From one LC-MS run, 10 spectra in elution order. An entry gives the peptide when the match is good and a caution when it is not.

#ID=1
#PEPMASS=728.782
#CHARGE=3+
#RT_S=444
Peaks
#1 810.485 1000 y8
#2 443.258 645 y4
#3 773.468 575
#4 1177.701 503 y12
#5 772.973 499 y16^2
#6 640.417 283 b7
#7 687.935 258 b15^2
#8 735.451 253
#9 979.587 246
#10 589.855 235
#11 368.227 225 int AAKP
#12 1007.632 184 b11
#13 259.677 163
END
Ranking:
  KVAAAAKPAAKPAAKPAAKPAQK (tentative)

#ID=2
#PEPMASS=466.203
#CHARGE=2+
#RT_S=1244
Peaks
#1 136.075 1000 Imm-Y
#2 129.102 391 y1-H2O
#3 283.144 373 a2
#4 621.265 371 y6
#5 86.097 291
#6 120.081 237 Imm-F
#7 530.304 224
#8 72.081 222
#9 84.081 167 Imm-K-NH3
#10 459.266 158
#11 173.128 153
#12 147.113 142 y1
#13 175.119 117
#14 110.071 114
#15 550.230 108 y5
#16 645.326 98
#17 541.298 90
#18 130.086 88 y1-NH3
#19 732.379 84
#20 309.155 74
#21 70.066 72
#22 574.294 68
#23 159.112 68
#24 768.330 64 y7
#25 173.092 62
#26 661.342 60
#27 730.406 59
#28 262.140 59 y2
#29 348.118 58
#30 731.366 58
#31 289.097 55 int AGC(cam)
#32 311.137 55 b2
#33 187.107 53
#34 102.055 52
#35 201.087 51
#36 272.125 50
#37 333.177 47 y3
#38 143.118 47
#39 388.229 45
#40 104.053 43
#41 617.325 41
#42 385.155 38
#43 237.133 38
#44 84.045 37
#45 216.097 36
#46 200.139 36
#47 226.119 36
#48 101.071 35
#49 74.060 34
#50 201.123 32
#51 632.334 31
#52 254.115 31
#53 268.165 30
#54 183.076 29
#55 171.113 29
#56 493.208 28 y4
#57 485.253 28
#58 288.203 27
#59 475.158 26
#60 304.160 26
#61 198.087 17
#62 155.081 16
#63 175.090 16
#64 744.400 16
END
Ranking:
  YFAGC(cam)ADK (confident)
Modifications: carbamidomethylation on C5
Formula: C41H58N10O13S
Intensity explained: 50%
Taxon: Nasonia vitripennis
Residues the ladder does not order: none

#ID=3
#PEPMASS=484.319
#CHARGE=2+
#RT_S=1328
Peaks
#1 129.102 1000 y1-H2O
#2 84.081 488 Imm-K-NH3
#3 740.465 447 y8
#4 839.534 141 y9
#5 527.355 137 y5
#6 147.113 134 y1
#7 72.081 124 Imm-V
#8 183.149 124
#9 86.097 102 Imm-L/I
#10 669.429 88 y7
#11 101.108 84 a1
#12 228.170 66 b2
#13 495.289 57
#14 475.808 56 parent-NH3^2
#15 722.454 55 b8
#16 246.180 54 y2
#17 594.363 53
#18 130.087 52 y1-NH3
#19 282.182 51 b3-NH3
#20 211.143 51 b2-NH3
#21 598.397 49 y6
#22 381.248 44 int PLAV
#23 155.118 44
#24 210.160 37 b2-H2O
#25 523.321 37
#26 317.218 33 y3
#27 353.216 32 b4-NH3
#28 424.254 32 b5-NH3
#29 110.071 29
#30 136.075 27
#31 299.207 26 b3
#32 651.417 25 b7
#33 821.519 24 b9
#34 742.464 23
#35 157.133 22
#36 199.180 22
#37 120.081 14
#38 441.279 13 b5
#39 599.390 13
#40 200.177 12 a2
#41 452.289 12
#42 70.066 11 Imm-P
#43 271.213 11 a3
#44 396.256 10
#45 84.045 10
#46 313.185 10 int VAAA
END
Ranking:
  KVAAAPLAVK (confident)
Modifications: none
Formula: C45H82N12O11
Intensity explained: 88%
Taxon: Nasonia vitripennis
Residues the ladder does not order: P6-L7

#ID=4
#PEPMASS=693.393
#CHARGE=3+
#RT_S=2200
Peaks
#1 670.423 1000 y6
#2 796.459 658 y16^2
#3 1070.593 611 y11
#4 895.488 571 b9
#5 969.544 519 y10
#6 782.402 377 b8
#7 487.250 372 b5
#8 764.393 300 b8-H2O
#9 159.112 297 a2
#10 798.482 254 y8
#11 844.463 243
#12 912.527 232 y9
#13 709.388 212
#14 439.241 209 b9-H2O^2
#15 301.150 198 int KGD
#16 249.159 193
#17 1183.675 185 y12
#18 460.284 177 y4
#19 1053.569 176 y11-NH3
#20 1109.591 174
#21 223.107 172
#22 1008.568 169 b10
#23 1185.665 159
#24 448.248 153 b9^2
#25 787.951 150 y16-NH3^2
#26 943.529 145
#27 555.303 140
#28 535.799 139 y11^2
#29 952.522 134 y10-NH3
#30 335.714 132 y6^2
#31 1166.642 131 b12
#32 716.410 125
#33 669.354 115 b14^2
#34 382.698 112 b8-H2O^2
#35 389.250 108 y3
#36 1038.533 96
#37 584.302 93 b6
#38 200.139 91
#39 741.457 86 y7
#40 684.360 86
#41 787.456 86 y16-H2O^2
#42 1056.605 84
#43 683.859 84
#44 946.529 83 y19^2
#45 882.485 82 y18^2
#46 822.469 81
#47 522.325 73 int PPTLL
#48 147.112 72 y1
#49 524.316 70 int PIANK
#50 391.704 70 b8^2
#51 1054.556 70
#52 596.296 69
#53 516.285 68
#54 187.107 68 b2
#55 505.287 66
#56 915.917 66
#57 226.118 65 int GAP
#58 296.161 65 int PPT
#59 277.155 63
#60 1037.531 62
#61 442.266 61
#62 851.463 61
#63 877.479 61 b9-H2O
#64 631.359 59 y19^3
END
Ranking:
  SVKGDPPTLLTGNGAPIANKK (confident)
Modifications: none
Formula: C91H156N26O29
Intensity explained: 76%
Taxon: Nasonia vitripennis
Residues the ladder does not order: S1-V2, G4-D5, P7-T8, P16-I17, N19-K20

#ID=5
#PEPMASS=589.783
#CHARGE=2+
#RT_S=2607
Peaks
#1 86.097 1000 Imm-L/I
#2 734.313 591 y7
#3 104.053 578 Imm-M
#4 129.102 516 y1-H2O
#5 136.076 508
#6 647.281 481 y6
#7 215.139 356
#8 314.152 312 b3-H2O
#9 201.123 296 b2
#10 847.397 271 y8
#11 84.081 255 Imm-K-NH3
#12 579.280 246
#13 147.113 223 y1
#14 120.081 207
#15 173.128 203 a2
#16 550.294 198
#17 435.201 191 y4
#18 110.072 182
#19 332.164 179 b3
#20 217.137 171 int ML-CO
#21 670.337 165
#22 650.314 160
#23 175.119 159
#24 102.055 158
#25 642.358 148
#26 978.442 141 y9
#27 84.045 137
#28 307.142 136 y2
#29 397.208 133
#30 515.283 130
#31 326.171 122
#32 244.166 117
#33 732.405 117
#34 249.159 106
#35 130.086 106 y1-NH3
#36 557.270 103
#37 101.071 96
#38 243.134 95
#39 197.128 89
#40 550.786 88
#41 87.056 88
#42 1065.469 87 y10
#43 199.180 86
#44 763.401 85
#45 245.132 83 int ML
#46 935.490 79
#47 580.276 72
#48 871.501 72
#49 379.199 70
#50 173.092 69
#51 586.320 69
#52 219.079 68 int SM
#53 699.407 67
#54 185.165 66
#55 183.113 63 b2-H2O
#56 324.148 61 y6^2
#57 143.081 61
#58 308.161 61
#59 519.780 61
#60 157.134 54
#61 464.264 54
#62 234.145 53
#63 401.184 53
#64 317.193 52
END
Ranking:
  LSMLSPDGAC(cam)K (confident)
Modifications: carbamidomethylation on C10
Formula: C48H83N13O17S2
Intensity explained: 54%
Taxon: Nasonia vitripennis
Residues the ladder does not order: P6-D7, G8-A9

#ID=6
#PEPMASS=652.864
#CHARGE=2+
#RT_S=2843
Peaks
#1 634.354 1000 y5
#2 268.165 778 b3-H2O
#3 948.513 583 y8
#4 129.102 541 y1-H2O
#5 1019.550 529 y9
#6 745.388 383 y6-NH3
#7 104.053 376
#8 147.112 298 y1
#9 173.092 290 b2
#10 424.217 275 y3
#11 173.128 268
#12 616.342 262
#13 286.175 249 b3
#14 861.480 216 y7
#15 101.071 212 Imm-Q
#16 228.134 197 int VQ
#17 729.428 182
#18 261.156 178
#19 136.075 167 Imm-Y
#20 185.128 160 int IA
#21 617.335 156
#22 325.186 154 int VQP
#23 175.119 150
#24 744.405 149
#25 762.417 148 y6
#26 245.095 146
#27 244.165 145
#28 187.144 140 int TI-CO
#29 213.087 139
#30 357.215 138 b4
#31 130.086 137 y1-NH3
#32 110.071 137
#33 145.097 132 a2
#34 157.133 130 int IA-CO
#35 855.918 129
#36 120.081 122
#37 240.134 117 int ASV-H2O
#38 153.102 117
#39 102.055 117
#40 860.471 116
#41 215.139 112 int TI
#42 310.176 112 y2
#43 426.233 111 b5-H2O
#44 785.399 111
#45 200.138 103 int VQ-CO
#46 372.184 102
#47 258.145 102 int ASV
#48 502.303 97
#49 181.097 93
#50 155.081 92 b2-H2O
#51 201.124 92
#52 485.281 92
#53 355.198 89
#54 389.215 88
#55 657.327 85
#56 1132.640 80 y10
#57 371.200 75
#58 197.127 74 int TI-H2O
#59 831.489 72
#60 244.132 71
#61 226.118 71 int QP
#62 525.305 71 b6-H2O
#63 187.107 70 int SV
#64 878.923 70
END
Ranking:
  ATIASVQPINYK (confident)
Modifications: none
Formula: C59H97N15O18
Intensity explained: 66%
Taxon: Nasonia vitripennis
Residues the ladder does not order: A1-T2, P8-I9

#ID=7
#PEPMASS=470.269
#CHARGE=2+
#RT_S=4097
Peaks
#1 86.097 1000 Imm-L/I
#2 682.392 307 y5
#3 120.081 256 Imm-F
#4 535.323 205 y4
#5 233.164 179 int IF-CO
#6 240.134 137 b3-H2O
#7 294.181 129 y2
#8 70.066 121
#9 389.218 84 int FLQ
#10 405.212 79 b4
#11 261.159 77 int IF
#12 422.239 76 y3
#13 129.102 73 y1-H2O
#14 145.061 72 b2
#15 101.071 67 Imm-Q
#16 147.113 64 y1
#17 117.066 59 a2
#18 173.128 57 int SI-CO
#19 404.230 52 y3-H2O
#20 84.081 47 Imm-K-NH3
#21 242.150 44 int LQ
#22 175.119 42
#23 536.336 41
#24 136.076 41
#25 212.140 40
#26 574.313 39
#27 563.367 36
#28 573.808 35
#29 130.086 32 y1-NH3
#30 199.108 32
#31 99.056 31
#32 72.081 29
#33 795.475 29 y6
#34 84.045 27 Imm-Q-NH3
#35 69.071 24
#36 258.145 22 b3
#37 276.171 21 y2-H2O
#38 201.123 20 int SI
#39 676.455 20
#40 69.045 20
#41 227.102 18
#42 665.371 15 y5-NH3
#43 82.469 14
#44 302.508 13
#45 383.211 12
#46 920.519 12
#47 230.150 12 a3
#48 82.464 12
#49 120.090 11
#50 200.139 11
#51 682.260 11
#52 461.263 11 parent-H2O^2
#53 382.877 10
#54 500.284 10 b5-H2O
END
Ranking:
  GSIFLQFK (confident)
Modifications: none
Formula: C46H70N10O11
Intensity explained: 83%
Taxon: Nasonia vitripennis
Residues the ladder does not order: G1-S2

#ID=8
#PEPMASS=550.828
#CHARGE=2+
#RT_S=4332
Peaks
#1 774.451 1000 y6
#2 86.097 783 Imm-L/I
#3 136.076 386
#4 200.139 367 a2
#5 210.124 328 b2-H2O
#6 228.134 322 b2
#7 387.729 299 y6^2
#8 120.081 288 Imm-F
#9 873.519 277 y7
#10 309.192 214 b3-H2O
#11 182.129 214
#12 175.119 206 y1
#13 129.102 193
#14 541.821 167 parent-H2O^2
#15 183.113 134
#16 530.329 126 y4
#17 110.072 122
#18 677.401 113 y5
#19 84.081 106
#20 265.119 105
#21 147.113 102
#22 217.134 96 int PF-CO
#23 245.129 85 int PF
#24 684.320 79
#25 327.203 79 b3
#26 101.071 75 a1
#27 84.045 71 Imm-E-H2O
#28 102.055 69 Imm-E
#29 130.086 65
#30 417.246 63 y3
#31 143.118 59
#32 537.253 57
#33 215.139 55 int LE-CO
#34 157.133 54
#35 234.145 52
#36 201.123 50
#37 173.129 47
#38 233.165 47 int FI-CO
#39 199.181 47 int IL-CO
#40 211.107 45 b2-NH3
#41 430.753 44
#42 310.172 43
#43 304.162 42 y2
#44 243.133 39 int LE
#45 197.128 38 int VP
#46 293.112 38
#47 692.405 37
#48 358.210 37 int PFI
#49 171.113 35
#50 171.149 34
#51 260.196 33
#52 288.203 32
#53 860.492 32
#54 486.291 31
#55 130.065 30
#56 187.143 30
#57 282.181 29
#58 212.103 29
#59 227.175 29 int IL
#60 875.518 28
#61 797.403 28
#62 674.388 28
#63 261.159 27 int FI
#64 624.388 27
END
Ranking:
  QVVPFILER (confident)
Modifications: none
Formula: C52H85N13O13
Intensity explained: 69%
Taxon: Nasonia vitripennis
Residues the ladder does not order: Q1-V2

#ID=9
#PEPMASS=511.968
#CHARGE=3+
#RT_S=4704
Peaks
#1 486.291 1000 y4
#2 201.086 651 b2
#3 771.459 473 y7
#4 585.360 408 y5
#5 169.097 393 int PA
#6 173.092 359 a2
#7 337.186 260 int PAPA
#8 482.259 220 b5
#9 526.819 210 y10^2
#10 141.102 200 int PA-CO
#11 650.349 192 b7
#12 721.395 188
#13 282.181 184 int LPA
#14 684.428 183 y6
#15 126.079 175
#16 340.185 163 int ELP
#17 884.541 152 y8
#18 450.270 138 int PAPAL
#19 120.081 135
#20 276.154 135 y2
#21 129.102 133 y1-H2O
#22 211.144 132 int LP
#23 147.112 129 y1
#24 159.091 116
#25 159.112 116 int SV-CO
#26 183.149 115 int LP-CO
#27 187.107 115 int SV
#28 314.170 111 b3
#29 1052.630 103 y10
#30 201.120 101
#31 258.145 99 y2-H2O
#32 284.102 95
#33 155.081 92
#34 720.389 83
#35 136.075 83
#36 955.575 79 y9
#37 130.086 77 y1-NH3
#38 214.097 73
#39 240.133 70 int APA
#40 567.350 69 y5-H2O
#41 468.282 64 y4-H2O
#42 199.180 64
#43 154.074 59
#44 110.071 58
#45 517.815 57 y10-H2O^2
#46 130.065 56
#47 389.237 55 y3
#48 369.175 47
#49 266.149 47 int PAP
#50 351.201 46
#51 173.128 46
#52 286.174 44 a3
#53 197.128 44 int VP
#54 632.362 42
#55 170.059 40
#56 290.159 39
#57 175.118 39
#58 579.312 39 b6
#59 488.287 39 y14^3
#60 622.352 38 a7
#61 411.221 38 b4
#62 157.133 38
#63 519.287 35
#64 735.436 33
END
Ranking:
  AELPAPALSVVPLEK (confident)
Modifications: none
Formula: C71H120N16O21
Intensity explained: 80%
Taxon: Nasonia vitripennis
Residues the ladder does not order: none

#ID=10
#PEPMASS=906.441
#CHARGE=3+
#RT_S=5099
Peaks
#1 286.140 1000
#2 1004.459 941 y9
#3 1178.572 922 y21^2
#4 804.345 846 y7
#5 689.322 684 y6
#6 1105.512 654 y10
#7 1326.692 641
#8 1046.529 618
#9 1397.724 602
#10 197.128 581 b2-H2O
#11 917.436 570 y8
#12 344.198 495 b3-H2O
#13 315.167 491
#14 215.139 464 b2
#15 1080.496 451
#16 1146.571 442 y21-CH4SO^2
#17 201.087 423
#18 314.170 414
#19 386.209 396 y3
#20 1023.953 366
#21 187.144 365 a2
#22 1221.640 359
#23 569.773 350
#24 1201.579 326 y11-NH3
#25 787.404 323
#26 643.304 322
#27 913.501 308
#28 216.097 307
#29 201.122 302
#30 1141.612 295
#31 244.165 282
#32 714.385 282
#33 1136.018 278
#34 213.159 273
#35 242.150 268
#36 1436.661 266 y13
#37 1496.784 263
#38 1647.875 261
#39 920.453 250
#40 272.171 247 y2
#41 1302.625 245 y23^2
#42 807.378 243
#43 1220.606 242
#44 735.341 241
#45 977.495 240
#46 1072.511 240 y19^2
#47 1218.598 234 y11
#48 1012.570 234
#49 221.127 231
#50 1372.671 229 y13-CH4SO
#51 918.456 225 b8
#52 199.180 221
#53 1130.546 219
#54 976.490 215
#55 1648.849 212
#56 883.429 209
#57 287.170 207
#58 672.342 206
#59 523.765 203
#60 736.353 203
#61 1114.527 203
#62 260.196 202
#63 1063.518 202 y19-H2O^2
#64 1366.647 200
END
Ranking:
  ITFPDC(cam)LAIHIAM(ox)LTSLDSTDNPR (fairly confident)
Modifications: carbamidomethylation on C6 and oxidation on M13
Formula: C117H189N31O39S2
Intensity explained: 41%
Taxon: Nasonia vitripennis
Residues the ladder does not order: P4-D5, C6-A8, I9-I11, A12-M13, S19-D21, P23-R24

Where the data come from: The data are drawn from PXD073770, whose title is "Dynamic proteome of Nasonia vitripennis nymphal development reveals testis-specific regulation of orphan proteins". The material is from Nasonia vitripennis. enzyme=trypsin. Measurements were performed with Q Exactive HF as the instrument.